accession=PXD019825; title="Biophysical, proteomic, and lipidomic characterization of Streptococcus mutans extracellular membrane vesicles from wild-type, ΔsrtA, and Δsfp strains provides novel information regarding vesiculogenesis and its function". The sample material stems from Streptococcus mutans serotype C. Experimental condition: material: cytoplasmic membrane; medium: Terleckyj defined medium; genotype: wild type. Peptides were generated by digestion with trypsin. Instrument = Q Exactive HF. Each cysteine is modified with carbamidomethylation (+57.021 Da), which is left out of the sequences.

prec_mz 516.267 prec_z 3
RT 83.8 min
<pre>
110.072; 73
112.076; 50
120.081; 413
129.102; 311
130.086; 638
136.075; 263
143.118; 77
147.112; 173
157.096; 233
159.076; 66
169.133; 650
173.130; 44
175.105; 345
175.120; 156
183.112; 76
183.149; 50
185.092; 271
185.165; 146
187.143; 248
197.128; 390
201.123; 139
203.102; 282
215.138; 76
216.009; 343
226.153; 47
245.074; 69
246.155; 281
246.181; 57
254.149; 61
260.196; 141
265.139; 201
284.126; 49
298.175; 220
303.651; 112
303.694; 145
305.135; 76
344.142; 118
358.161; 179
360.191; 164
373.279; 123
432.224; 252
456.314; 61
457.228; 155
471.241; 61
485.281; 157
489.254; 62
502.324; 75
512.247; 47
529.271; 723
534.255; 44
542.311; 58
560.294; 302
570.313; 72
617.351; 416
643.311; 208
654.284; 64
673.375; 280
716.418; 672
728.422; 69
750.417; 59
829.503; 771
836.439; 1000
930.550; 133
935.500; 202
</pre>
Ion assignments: imm. F (120.081), y1 (175.120), y2 (246.155), y5 2+ (265.139), y4 (432.224), y5-NH3 (512.247), y5 (529.271), b5 (534.255), y6 (643.311)
Assignment: FGTLDLSGLNPGEAR (90%)
Chemical formula: C67H107N19O23
Intensity explained: 17%
Bonds covered: 6 of 14
Protein's organism: Streptococcus mutans
Residues whose order the peaks leave open: F1-D5, L6-L9, G12-E13
Probably co-isolated: TTLVDELLK/2 at m/z 516.30, with y1 (147.112), b2 (203.102), y2 (260.196), y3 (373.279), y4 (502.324), y5 (617.351), y6 (716.418), y7 (829.503), y8 (930.550)